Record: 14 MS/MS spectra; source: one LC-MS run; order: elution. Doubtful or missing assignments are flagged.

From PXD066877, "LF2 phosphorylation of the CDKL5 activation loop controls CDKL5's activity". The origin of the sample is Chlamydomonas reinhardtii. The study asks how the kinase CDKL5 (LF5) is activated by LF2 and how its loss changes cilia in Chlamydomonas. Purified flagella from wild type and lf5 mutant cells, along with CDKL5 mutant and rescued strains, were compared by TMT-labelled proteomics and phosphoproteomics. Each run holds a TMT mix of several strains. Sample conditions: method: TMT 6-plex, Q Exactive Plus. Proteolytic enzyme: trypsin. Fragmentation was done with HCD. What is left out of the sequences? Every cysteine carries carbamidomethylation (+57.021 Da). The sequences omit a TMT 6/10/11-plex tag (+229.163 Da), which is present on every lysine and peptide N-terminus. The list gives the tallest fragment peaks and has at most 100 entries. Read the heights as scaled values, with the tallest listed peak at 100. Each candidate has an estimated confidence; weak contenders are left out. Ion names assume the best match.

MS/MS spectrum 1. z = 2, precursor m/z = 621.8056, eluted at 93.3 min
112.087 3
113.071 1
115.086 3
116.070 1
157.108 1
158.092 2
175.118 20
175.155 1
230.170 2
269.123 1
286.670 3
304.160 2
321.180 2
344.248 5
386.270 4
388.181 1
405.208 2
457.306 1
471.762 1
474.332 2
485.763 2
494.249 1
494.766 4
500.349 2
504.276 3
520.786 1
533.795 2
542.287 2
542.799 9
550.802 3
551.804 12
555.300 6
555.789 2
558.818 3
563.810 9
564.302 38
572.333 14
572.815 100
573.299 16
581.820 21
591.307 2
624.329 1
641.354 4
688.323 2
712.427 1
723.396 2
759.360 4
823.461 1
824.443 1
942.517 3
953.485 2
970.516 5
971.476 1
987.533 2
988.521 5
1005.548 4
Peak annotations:
ion	m/z
R-17 immonium	112.09
y1-18	157.11
y1-17	158.09
y1	175.12
whole tag	230.17
y2	304.16
b4-98^2+	321.18
b1	386.27
y3-17	388.18
y3	405.21
b2	457.31
b7-98^2+	485.76
y4	504.28
b3	572.33
prec-98^2+	572.82
y5-98	573.30
b4-98	641.35
y6-98	688.32
y7-98	759.36
b7-98	970.52
Assignment: RADS[Phospho]VTER (secure)
Molecular formula: C44[13C]4H85N15[15N]O20P; Mass error: -0.1 ppm; Matched intensity: 55%; Bonds covered: 7 of 7; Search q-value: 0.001; Residues whose order the peaks leave open: none

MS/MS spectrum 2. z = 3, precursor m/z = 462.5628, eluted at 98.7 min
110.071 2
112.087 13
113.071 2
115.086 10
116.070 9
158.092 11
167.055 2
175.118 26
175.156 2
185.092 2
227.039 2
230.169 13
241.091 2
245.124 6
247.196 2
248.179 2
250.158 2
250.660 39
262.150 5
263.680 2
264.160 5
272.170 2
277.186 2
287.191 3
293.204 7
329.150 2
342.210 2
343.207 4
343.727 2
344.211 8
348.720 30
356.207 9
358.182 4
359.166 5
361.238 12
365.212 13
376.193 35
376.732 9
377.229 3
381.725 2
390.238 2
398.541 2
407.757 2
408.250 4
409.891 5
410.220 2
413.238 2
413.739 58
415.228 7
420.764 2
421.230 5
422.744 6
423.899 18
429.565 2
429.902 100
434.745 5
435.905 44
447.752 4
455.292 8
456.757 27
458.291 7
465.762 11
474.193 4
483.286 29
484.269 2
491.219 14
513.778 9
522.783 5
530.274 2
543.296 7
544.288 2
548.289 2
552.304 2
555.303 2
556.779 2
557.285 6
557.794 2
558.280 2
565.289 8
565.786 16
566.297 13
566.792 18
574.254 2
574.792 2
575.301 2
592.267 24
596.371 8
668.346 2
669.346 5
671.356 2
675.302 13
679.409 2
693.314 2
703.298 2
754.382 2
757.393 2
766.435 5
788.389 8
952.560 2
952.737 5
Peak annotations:
ion	m/z
R-17 immonium	112.09
y1-17	158.09
y1	175.12
whole tag	230.17
y2-17	245.12
b3^2+	250.66
y2	262.15
b1	287.19
b2	344.21
b5-98^2+	348.72
y3-18	358.18
y3-17	359.17
y3	376.19
prec-98^3+	429.90
b7-98^2+	456.76
y4-17	474.19
b3-17	483.29
y4	491.22
b8-98^2+	513.78
y5-18	574.25
y5	592.27
b4-17	596.37
y6-98	675.30
y7-98	788.39
Assignment: GGRLT[Phospho]TDNSR (secure)
Molecular formula: C49[13C]4H94N18[15N]O22P; Mass error: +0.2 ppm; Matched intensity: 50%; Bonds covered: 8 of 9; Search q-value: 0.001; Residues whose order the peaks leave open: L4-T5

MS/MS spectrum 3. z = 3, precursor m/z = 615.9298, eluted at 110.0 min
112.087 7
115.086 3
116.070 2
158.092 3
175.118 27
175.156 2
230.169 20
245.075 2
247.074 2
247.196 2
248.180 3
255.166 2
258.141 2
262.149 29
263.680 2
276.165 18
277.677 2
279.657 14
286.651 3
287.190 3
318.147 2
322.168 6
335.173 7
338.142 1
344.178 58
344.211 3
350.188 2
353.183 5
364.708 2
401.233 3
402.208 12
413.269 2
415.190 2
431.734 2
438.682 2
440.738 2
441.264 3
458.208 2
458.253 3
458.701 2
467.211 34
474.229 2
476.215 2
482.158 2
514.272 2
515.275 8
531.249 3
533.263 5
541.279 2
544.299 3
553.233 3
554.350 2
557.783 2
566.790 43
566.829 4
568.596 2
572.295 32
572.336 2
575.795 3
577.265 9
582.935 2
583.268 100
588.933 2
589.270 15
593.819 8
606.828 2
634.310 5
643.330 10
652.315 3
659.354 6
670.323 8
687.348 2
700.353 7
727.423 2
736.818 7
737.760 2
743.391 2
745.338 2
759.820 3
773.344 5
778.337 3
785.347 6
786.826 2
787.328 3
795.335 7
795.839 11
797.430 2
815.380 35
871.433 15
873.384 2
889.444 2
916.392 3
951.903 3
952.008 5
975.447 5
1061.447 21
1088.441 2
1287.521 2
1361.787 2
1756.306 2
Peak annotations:
ion	m/z
R-17 immonium	112.09
y1-17	158.09
y1	175.12
whole tag	230.17
int. DE	245.08
int. DM	247.07
y2	276.17
y5-98^2+	279.66
b1	287.19
y6-98^2+	344.18
b2	344.21
b3	401.23
y4-98	402.21
b4	458.25
y8-98^2+	467.21
b5	515.28
a6	544.30
y10-98^2+	553.23
b6	572.30
prec-98^3+	583.27
b7	643.33
y6-98	687.35
b8	700.35
b15-98^2+	736.82
b9	815.38
b11	1061.45
Assignment: GGGGGGAGDMDERGS[Phospho]TR (secure)
Molecular formula: C64[13C]4H114N24[15N]O31PS; Mass error: +0.0 ppm; Matched intensity: 58%; Bonds covered: 12 of 16; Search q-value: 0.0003; Residues whose order the peaks leave open: M10-D11, E12-S15

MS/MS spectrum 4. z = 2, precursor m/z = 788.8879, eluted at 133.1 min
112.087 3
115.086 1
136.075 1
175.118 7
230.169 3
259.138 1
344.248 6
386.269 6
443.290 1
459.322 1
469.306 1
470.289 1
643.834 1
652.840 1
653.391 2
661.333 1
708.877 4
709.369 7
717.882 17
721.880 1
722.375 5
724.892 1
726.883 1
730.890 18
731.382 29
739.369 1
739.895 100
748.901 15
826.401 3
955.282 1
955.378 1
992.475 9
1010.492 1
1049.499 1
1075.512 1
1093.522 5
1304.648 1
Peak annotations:
ion	m/z
R-17 immonium	112.09
Y immonium	136.08
y1	175.12
whole tag	230.17
y2-17	259.14
b1	386.27
b2-98	469.31
b11-98^2+	652.84
b4-98	653.39
y7	739.37
prec-98^2+	739.90
y8	826.40
y10-18	992.48
y10	1010.49
y11-98	1093.52
Assignment: RT[Phospho]PSSAAYGTTR (uncertain); else RTPS[Phospho]SAAYGTTR (outside chance)

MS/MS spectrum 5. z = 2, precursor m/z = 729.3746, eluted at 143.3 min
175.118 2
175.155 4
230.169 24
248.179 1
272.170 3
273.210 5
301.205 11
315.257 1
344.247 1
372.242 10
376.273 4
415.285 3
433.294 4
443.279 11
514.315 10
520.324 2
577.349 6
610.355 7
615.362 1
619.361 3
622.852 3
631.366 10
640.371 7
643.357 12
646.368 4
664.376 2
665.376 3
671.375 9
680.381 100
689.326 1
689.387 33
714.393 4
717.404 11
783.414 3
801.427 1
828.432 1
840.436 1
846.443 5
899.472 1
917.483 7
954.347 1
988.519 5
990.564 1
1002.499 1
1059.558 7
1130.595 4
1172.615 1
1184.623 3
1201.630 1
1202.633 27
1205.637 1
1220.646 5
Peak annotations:
ion	m/z
whole tag	230.17
a1	273.21
b1	301.21
a2	344.25
b2	372.24
y1	376.27
a3	415.29
y2	433.29
b3	443.28
b4	514.32
y3	520.32
y4	577.35
a5	615.36
b5	643.36
y5-98	646.37
prec-98^2+	680.38
b6	714.39
y6-98	717.40
b7-98	783.41
b8-98	840.44
y7-98	846.44
y8-98	917.48
y9-98	988.52
y10-98	1059.56
Assignment: AAAAEAS[Phospho]GSGK (secure)
Molecular formula: C52[13C]8H103N14[15N]2O23P; Mass error: +1.2 ppm; Matched intensity: 64%; Bonds covered: 10 of 10; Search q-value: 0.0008; Residues whose order the peaks leave open: none

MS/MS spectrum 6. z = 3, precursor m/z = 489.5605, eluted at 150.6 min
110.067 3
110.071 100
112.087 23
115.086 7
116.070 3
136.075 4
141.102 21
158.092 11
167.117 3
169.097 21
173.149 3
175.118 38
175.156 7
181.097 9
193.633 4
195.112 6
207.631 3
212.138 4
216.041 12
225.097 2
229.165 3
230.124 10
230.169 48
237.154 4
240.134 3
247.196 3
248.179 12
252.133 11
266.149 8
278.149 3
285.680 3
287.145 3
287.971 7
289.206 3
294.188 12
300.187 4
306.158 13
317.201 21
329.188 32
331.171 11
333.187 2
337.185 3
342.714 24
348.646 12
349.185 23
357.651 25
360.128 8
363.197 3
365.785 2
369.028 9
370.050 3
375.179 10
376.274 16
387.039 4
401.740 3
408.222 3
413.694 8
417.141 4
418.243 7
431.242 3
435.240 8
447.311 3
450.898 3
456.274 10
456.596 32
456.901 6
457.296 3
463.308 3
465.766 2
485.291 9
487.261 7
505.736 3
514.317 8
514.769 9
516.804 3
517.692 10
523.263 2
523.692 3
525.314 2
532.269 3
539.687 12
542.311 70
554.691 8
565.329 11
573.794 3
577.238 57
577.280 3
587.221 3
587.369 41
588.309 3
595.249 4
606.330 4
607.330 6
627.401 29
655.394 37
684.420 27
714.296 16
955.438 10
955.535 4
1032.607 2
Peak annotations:
ion	m/z
H immonium	110.07
R-17 immonium	112.09
y1-17	158.09
y1	175.12
whole tag	230.17
a1	289.21
y2	306.16
b1	317.20
y6-98^2+	357.65
y3-98	375.18
b7-18^2+	431.24
prec-98^3+	456.90
a3	457.30
b3	485.29
a4	514.32
b9-98^2+	532.27
b4	542.31
y5-98	577.24
a5	627.40
b5	655.39
y6-98	714.30
y9-98	955.44
Assignment: SPAGLHSDS[Phospho]MR (uncertain); else SPAGLHS[Phospho]DSMR (uncertain)

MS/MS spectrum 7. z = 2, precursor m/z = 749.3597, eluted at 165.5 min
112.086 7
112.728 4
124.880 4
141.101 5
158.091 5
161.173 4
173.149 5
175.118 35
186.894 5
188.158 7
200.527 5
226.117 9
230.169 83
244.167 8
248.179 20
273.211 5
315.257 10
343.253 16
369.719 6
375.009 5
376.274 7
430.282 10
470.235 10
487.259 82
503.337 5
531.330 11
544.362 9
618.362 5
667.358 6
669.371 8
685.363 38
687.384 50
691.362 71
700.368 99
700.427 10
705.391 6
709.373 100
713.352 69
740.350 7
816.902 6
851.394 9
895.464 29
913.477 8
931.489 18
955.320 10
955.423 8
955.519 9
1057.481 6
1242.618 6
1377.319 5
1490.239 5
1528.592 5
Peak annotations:
ion	m/z
R-17 immonium	112.09
y1-17	158.09
y1	175.12
int. PAG	226.12
whole tag	230.17
a1	315.26
b1	343.25
b2	430.28
y5-17	470.24
y5	487.26
a3	503.34
b3	531.33
b4	618.36
b5-98	687.38
prec-98^2+	700.37
y7	713.35
prec-18^2+	740.35
b7-98	913.48
y11-98	1057.48
Assignment: LSTSS[Phospho]PEPAGSR (secure)
Molecular formula: C56[13C]4H102N16[15N]O25P; Mass error: -1.8 ppm; Matched intensity: 54%; Bonds covered: 7 of 11; Residues whose order the peaks leave open: P6-E7, P8-S11

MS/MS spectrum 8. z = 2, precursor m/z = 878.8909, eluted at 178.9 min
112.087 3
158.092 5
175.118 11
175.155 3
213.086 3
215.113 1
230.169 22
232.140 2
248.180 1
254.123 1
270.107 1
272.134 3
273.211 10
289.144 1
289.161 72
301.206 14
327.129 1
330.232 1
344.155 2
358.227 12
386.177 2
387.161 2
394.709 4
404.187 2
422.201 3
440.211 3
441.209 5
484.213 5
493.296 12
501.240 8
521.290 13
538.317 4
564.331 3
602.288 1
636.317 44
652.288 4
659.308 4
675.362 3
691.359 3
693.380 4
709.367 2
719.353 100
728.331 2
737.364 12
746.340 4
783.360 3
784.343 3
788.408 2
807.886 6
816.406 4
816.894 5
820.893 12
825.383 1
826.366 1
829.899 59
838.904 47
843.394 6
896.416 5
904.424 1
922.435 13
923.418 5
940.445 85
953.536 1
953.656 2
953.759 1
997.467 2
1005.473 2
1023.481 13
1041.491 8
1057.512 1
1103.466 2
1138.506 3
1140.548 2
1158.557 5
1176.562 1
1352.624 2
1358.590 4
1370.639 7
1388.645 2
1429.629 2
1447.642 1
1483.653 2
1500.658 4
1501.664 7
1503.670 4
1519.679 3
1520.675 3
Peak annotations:
ion	m/z
R-17 immonium	112.09
y1-17	158.09
y1	175.12
int. PD	213.09
y2-17	215.11
whole tag	230.17
y2	232.14
int. PDG	270.11
y3-17	272.13
a1	273.21
y3	289.16
b1	301.21
int. PDGG	327.13
a2	330.23
b2	358.23
y4-18	386.18
y4-17	387.16
y4	404.19
y9^2+	422.20
int. PPSGT	440.21
y5-17	484.21
a3	493.30
y5	501.24
b3	521.29
y6	602.29
b4	636.32
y7	659.31
b5-98	719.35
y8-18	728.33
y8	746.34
b6-98	816.41
y9-18	825.38
y9-17	826.37
prec-98^2+	829.90
y9	843.39
y10-18	922.44
y10-17	923.42
y10	940.45
y11-98	1023.48
b9-98	1057.51
y12-98	1138.51
b10-98	1158.56
y14-98	1358.59
b12-98	1370.64
Assignment: AGYDT[Phospho]PPSGTPDGGR (secure)
Molecular formula: C68[13C]4H111N19[15N]O29P; Mass error: +0.3 ppm; Matched intensity: 75%; Bonds covered: 14 of 14; Residues whose order the peaks leave open: none

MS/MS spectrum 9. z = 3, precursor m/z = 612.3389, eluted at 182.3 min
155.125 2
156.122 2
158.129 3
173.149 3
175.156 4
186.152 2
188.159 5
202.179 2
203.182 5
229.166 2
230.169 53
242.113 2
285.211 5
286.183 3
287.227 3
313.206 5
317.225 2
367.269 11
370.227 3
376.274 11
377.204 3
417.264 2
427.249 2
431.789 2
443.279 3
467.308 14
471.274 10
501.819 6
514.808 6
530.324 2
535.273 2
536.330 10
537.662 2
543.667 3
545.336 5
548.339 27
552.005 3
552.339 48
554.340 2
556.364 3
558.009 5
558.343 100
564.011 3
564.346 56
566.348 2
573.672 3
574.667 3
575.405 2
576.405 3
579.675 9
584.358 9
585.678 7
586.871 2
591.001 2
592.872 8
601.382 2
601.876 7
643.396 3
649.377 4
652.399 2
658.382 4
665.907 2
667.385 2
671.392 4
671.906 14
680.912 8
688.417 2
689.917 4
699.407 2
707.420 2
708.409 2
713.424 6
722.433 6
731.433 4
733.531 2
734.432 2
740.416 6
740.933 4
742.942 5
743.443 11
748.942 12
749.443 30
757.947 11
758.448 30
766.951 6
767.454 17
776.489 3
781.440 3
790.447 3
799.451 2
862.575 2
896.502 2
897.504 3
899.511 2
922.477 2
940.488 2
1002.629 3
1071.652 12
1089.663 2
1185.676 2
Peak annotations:
ion	m/z
whole tag	230.17
y2^2+	367.27
b2-64	370.23
y1	376.27
b1	377.20
y3^2+	431.79
y4^2+	467.31
b3-64	471.27
y5-98^2+	501.82
b3	535.27
y6-98^2+	545.34
prec-98^3+	579.68
b4-64	584.36
prec-64^3+	591.00
y7-98^2+	601.88
y8-98^2+	652.40
b5-64	671.39
y9-98^2+	680.91
y2	733.53
y3	862.58
y5-98	1002.63
y6-98	1089.66
Assignment: M[Oxidation]GTLSS[Phospho]AEKK (favoured); else M[Oxidation]GTLS[Phospho]SAEKK (outside chance)

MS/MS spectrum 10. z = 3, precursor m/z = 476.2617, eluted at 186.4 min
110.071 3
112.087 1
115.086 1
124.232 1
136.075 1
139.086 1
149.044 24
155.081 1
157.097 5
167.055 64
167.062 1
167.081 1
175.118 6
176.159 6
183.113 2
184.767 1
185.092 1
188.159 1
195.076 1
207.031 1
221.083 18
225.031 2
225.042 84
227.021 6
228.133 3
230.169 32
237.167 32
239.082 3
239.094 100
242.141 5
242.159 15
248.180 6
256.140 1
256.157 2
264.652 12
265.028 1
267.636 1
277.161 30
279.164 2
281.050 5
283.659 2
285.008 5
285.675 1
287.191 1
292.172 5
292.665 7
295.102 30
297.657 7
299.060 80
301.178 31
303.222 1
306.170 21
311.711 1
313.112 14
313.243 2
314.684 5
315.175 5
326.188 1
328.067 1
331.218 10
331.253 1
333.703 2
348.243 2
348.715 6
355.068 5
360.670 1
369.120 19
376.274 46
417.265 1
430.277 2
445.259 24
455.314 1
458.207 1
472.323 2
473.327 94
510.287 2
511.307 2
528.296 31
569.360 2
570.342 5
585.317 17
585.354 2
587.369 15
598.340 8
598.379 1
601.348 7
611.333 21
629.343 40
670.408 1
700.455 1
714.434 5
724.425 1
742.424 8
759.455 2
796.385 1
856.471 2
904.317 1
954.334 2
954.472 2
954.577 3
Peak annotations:
ion	m/z
whole tag	230.17
y2^2+	237.17
y3-17^2+	285.68
a1	303.22
b1	331.22
y1	376.27
a2	417.27
b2	445.26
y2-18	455.31
y2	473.33
b3-98	528.30
y3-18	569.36
y3-17	570.34
y3	587.37
b4-98	629.34
y4	700.46
b5-98	742.42
b6-98	856.47
Assignment: TNT[Phospho]TLNPK (probable)
Molecular formula: C53[13C]8H106N13[15N]2O21P; Mass error: -0.1 ppm; Matched intensity: 31%; Bonds covered: 6 of 7; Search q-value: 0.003; Residues whose order the peaks leave open: T3-T4

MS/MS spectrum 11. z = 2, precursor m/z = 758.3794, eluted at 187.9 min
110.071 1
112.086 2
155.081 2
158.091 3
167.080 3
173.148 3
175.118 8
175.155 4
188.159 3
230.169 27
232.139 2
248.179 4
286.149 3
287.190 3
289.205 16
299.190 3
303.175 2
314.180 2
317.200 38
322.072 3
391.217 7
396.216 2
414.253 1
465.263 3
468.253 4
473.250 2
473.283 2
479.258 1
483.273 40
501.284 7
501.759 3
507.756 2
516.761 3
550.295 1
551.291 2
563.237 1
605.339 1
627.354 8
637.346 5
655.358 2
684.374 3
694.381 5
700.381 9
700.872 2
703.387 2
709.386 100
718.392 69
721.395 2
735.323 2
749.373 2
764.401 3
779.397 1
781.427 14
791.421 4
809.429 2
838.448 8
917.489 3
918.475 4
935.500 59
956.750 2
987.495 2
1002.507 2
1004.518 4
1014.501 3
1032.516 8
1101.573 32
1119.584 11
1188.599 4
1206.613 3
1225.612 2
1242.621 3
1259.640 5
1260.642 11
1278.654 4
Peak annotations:
ion	m/z
R-17 immonium	112.09
int. PG	155.08
y1-17	158.09
y1	175.12
whole tag	230.17
y2	232.14
y3-17	286.15
a1	289.21
y3	303.18
y7^2+	314.18
b1	317.20
y9^2+	391.22
b2	414.25
y11^2+	468.25
y5	473.28
int. PGPGGL	479.26
b3-98	483.27
y13-98^2+	551.29
b3-18	563.24
y7	627.35
b5-98	637.35
y8	684.37
prec-98^2+	709.39
b5	735.32
prec-18^2+	749.37
y9-17	764.40
y9	781.43
b7-98	791.42
y10	838.45
y11-17	918.48
y11	935.50
b10-98	1002.51
y12-98	1004.52
y13-98	1101.57
Assignment: SPS[Phospho]PGPGPGGLAGR (secure)
Molecular formula: C59[13C]4H104N18[15N]O22P; Mass error: -0.2 ppm; Matched intensity: 67%; Bonds covered: 11 of 13; Residues whose order the peaks leave open: P8-G9, G10-L11

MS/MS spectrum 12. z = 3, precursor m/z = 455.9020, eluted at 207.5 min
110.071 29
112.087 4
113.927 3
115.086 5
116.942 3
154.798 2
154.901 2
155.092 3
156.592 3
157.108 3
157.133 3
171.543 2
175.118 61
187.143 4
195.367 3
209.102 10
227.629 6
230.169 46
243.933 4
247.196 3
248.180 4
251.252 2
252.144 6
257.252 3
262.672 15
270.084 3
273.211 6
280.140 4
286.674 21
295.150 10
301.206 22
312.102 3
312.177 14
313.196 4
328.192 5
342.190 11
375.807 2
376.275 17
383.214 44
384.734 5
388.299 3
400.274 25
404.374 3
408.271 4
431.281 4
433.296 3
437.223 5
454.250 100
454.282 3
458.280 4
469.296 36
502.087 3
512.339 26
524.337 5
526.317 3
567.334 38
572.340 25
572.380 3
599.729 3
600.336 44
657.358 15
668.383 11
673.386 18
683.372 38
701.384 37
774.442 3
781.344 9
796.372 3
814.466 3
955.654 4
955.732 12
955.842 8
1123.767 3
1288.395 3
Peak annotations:
ion	m/z
H immonium	110.07
R-17 immonium	112.09
y2^2+	156.59
y1-18	157.11
y1	175.12
int. AH	209.10
y4^2+	227.63
whole tag	230.17
a1	273.21
int. AAH	280.14
y2-17	295.15
b1	301.21
y2	312.18
y3	383.21
b2	400.27
y4-17	437.22
y4	454.25
b3-98	469.30
y5	567.33
b4-98	600.34
y6	668.38
b5-98	701.38
b5-18	781.34
b6-98	814.47
Assignment: AVS[Phospho]MTLAAHR (secure)
Molecular formula: C52[13C]4H98N16[15N]O18PS; Mass error: +0.2 ppm; Matched intensity: 63%; Bonds covered: 8 of 9; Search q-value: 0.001; Residues whose order the peaks leave open: S3-M4

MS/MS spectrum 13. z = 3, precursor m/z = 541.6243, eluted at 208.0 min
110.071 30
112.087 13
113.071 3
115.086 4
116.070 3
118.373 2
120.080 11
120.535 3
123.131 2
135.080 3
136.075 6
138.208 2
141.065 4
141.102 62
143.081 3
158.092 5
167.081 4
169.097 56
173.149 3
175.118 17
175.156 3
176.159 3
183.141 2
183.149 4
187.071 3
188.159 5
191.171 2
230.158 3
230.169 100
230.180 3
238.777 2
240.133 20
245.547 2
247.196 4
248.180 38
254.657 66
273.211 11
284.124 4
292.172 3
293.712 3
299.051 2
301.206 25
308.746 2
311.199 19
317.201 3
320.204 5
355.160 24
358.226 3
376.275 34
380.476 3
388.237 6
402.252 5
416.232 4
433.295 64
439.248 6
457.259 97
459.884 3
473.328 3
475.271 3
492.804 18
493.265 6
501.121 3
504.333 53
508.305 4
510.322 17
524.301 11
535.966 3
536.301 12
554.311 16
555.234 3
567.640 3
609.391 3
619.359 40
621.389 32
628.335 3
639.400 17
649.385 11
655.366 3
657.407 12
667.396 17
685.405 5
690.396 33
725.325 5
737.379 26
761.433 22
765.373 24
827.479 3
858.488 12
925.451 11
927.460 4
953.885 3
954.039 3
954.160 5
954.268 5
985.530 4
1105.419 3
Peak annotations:
ion	m/z
whole tag	230.17
int. PAA	240.13
a1	273.21
b1	301.21
int. PAAD	355.16
y1	376.28
b2	388.24
y2	433.30
b3-98	457.26
y3	504.33
b4-98	554.31
b3	555.23
y4	619.36
b5-98	667.40
y5	690.40
a5	737.38
y6	761.43
b5	765.37
y7	858.49
Assignment: ASS[Phospho]PLPAADAGK (secure)
Molecular formula: C62[13C]8H118N15[15N]2O24P; Mass error: +1.7 ppm; Matched intensity: 49%; Bonds covered: 10 of 11; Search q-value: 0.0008; Residues whose order the peaks leave open: P4-L5

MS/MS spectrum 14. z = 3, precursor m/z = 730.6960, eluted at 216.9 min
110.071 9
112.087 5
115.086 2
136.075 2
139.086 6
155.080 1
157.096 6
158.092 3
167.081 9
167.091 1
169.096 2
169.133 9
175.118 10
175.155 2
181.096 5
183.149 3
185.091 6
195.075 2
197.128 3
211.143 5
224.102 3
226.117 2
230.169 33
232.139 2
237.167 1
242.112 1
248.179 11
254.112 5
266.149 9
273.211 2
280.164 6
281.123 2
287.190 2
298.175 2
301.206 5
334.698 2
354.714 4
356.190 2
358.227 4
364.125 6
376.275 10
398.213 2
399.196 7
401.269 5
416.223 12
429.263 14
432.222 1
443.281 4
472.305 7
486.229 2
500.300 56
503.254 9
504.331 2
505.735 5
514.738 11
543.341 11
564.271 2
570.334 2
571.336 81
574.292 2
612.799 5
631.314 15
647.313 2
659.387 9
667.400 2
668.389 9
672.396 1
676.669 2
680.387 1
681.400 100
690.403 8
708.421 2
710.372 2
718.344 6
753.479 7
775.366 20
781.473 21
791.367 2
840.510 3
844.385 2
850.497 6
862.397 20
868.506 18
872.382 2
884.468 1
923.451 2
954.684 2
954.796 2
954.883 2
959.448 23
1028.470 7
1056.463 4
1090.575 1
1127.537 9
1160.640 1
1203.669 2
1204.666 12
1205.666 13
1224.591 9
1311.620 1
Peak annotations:
ion	m/z
R-17 immonium	112.09
int. SP-28	157.10
y1-17	158.09
int. SP-18	167.08
int. AP	169.10
int. PV-28	169.13
y1	175.12
int. PL-28	183.15
int. SP	185.09
int. PV	197.13
int. PL	211.14
int. PSG-18	224.10
whole tag	230.17
y2	232.14
int. PSG	242.11
a1	273.21
int. PLS-18	280.16
int. PLS	298.18
b1	301.21
b2	358.23
int. PVS[Phospho]	364.13
y4-18	398.21
y4-17	399.20
a3	401.27
y4	416.22
b3	429.26
a4	472.31
y5-17	486.23
b4	500.30
y5	503.25
y12-98^2+	514.74
a5	543.34
y13-98^2+	564.27
b5	571.34
y6	574.29
y14-98^2+	612.80
y7	631.31
b6	668.39
y8	718.34
a7	753.48
y9	775.37
b7	781.47
a8	840.51
y10-18	844.39
b8-18	850.50
y10	862.40
b8	868.51
y11	959.45
y12-98	1028.47
y13-98	1127.54
y14-98	1224.59
y15-98	1311.62
Assignment: AGAAAPLSPVS[Phospho]PSGSGASPSGR (secure)
Molecular formula: C86[13C]4H150N26[15N]O34P; Mass error: -0.9 ppm; Matched intensity: 66%; Bonds covered: 18 of 21; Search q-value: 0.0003; Residues whose order the peaks leave open: P9-S11, P19-S20